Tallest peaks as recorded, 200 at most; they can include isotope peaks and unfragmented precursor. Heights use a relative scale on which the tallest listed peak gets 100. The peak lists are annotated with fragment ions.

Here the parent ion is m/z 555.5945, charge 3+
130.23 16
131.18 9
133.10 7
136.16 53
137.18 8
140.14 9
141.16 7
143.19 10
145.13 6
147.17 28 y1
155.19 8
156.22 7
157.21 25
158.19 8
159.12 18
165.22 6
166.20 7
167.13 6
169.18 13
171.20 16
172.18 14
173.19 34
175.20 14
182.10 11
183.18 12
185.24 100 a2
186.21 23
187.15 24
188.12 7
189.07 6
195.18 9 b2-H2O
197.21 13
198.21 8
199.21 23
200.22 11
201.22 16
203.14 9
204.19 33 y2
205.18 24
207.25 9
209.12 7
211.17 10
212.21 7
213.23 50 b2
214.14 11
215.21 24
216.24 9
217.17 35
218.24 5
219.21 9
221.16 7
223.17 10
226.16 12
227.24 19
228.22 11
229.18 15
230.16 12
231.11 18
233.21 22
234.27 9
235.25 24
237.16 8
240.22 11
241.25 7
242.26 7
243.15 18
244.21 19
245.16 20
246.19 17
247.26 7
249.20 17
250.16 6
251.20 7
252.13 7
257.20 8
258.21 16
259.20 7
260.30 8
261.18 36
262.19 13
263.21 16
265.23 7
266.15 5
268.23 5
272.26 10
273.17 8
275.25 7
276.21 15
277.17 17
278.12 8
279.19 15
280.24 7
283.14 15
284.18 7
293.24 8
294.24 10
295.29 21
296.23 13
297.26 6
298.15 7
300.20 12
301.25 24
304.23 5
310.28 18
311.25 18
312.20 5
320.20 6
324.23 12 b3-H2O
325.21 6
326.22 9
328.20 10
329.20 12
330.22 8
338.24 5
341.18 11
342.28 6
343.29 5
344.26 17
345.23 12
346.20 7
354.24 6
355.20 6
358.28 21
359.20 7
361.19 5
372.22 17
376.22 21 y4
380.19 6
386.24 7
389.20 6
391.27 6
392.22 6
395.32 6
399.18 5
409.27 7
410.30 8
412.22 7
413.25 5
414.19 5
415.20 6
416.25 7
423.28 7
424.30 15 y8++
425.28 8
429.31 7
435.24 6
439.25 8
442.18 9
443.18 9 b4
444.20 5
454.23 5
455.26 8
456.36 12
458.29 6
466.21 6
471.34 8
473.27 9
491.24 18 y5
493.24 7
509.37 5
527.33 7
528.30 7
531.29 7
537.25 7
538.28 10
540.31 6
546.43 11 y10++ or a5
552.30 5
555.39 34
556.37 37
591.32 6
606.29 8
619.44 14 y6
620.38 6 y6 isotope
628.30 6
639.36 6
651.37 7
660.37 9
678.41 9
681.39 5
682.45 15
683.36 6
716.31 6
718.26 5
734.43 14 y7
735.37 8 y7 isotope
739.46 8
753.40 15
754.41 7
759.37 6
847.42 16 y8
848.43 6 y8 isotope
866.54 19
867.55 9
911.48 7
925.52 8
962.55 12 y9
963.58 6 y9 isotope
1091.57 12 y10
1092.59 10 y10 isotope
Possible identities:
#1 VLETMEDIDKDGDGK (prob. 98%)
Modified residues: none | Calculated mass: 1663.7611 Da | Share of listed intensity explained: 17% | Bonds covered: 11 of 14 | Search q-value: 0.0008 | From protein: Reticulocalbin-3 (411647, A0A7M7R8D8) | Precursor neutral mass: 1663.762 Da | Termini: one end was not made by the enzyme | Order not fixed by the main ion series: V1-L2, E3-T4, G12-D13

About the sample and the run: Source species: Apis mellifera. Peptides were produced with trypsin as the protease. MS2 spectra: HCD, acquired on Orbitrap Exploris 240. Fragment masses are of low resolution, good to about 0.5 m/z.